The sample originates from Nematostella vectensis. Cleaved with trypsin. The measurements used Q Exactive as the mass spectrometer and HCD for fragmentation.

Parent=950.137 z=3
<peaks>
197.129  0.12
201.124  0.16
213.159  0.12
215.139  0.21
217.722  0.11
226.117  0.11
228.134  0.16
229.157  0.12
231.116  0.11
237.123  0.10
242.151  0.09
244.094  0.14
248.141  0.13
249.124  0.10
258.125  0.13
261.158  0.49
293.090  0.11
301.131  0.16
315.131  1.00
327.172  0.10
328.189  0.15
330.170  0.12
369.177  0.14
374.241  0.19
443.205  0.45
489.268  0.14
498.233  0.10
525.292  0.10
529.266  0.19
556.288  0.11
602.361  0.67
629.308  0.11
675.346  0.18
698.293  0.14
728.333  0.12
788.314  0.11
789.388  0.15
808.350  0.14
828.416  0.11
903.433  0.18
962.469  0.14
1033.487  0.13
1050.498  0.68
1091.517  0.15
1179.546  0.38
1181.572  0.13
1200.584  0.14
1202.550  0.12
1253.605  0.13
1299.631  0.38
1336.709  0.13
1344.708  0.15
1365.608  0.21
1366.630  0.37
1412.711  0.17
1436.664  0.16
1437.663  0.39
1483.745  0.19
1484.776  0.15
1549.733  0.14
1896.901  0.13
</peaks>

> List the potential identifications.
GEQLTGDEIKEVLAWEFNNWDLNK
ID confidence: 0.99

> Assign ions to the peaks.
197.129 (LT-H2O internal) | 213.159 (VL internal) | 215.139 (LT internal) | 228.134 (LN internal) | 242.151 (QL internal) | 258.125 (AW internal) | 261.158 (y2) | 301.131 (NW internal) | 315.131 (b3) | 374.241 (y3) | 489.268 (y4) | 529.266 (b5) | 675.346 (y5) | 789.388 (y6) | 903.433 (y7) | 1033.487 (y8-NH3) | 1050.498 (y8) | 1179.546 (y9) | 1200.584 (b11) | 1299.631 (b12) | 1365.608 (y10) | 1412.711 (b13) | 1436.664 (y11) | 1483.745 (b14) | 1549.733 (y12)

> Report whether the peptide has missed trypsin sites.
The enzyme failed to cut after K10, giving a count of 1.